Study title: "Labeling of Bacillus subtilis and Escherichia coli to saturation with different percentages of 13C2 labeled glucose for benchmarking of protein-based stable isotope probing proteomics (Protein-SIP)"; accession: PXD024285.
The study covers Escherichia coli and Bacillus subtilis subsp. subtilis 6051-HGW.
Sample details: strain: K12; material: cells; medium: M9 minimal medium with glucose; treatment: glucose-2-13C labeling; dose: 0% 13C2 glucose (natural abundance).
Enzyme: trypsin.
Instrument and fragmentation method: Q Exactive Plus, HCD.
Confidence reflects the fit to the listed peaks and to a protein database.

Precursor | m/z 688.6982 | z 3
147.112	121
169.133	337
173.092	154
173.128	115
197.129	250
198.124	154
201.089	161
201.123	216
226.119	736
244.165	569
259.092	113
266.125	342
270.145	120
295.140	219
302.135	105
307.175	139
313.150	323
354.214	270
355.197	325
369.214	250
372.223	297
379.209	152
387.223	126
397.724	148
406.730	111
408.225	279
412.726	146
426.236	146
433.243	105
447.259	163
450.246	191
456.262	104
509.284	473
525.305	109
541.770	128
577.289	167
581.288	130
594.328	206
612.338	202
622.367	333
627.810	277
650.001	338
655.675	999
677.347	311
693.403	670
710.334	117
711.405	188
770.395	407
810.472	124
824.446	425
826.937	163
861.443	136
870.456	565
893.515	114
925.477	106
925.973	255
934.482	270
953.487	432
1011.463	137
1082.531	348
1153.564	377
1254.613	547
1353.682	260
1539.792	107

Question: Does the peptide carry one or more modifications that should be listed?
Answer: No, nothing to report.

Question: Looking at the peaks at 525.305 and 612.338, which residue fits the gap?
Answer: A residue mass of 87.032, that of serine (S), matches the observed gap of 87.033.

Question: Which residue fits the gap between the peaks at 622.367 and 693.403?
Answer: The two peaks differ by 71.036; this matches alanine (A), residue mass 71.037.

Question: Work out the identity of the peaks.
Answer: 655.675: y18 3+ | 226.119: int(PQ) | 693.403: y6 | 244.165: y2 | 870.456: y16 2+ | 1254.613: y11 | 509.284: y4 | 953.487: y8 | 824.446: y7 | 770.395: y14 2+ | 1153.564: y10 | 1082.531: y9 | 266.125: int(HQ) | 169.133: a2 | 622.367: y5 | 355.197: y3-NH3 | 313.150: int(PQS) | 677.347: y12 2+ | 372.223: y3 | 627.810: y11 2+ | 354.214: y3-H2O | 934.482: y17 2+ | 1353.682: y12 | 925.973: y17-NH3 2+ | 197.129: b2 | 295.140: int(PQS-H2O) | 201.123: int(SI) | 594.328: b6-H2O | 612.338: b6 | 450.246: int(ALHQ) | 711.405: b7 | 577.289: y10 2+ | 826.937: y15 2+ | 201.089: int(AE) | 173.092: int(TA) | 198.124: int(PQ-CO) | 379.209: int(LHQ) | 412.726: y7 2+ | 426.236: int(PQSI) | 307.175: b3-H2O | 861.443: y16-H2O 2+ | 541.770: y9 2+ | 387.223: int(SISV) | 810.472: b8 | 147.112: y1 | 173.128: int(SI-CO) | 893.515: b9-H2O | 259.092: int(EE) | 525.305: b5 | 1539.792: y14 | 925.477: y17-H2O 2+ | 302.135: int(TAE)

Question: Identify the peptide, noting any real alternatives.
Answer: VPQSISVVTAEEMALHQPK (prob. 99%)